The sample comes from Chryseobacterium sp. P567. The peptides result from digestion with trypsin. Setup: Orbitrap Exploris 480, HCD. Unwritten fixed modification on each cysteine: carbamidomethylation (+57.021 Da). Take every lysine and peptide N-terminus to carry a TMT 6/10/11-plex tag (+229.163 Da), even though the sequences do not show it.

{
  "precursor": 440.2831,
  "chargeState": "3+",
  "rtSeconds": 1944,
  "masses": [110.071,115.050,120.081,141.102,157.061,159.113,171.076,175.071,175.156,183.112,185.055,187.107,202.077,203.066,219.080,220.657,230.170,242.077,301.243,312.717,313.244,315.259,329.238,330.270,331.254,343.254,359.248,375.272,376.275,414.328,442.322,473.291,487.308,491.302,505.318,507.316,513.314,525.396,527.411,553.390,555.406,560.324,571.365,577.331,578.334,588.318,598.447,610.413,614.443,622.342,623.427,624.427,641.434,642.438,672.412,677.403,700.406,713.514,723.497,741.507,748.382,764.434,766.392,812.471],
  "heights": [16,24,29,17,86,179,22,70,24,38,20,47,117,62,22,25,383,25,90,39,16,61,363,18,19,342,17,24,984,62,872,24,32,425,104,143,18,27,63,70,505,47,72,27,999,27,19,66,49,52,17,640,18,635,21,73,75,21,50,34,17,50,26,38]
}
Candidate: VLISVSDK [99%]
PTMs: only the fixed ones
Backbone bonds with an ion: 7 of 7
Order not shown by the fragments: none
Ions assigned: internal-SV-CO at 159.113, internal-SD-CO at 175.071, internal-SD-H2O at 185.055, internal-SV at 187.107, internal-SD at 203.066, tag ion at 230.170, a1 at 301.243, b1 at 329.238, y1-NH3 at 359.248, y1 at 376.275, a2 at 414.328, b2 at 442.322, y2-H2O at 473.291, y2 at 491.302, a3 at 527.411, b3 at 555.406, y3-H2O at 560.324, y3 at 578.334, a4 at 614.443, b4-H2O at 624.427, b4 at 642.438, y4 at 677.403, a5 at 713.514, b5-H2O at 723.497, b5 at 741.507, y5 at 764.434